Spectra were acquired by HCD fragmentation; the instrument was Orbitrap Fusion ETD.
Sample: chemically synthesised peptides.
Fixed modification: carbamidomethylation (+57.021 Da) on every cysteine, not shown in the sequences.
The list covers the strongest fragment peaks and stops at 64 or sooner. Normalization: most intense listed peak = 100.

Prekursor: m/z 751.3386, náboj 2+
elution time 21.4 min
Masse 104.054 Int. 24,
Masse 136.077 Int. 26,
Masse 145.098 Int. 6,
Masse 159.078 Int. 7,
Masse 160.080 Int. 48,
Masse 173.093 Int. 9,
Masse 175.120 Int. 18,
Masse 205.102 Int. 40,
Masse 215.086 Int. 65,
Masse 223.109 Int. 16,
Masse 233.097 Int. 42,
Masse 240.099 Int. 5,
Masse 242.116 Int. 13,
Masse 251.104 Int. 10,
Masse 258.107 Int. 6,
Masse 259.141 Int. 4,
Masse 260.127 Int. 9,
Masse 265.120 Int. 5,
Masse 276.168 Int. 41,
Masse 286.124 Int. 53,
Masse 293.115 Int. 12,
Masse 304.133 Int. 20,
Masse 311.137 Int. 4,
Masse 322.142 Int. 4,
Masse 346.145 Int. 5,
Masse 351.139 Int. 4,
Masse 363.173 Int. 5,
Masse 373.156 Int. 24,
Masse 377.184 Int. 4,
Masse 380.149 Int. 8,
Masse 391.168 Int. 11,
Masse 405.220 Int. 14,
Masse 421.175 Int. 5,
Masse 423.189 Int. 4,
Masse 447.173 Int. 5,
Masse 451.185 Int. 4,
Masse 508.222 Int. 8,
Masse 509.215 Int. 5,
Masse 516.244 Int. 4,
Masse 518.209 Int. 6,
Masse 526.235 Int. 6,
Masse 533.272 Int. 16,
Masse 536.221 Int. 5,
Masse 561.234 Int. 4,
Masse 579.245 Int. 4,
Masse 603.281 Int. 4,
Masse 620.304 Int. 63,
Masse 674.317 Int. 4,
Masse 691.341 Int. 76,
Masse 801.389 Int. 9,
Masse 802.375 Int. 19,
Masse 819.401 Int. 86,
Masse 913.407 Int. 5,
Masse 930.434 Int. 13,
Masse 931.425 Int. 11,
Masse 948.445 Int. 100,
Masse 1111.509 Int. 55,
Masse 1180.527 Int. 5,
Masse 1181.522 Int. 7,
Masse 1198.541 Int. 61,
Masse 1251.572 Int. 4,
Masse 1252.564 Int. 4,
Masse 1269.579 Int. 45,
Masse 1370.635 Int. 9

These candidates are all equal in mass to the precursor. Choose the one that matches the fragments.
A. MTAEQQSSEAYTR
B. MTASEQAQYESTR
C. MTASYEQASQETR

Answer: C
Series b and y, matched ions: 8 for A, 9 for B and 14 for C.

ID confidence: 99%
Annotated peaks:
948.445,y8+
819.401,y7+
691.341,y6+
215.086,b2-H2O+
620.304,y5+
1198.541,y10+
1111.509,y9+
286.124,b3-H2O+
1269.579,y11+
233.097,b2+
276.168,y2+
205.102,a2+
136.077,imm(Y)
373.156,b4-H2O+
104.054,imm(M)
304.133,b3+
802.375,y7-NH3+
175.120,y1+
223.109,internal SY-CO
533.272,y4+
930.434,y8-H2O+
242.116,internal TAS-H2O
293.115,internal YE
391.168,b4+
931.425,y8-NH3+
251.104,internal SY
260.127,internal TAS
1370.635,y12+
173.093,internal TA
801.389,y7-H2O+
380.149,internal SYE
1181.522,y10-NH3+
159.078,internal AS
145.098,internal TA-CO
258.107,internal EQ
536.221,b5-H2O+
421.175,internal YEQ
240.099,internal EQ-H2O
1180.527,y10-H2O+
265.120,internal YE-CO
363.173,a4+
1252.564,y11-H2O+ iso1
603.281,y5-NH3+
516.244,y4-NH3+
1251.572,y11-H2O+
259.141,y2-NH3+
423.189,internal TASY
674.317,y6-NH3+
451.185,internal ASYE
322.142,internal ASY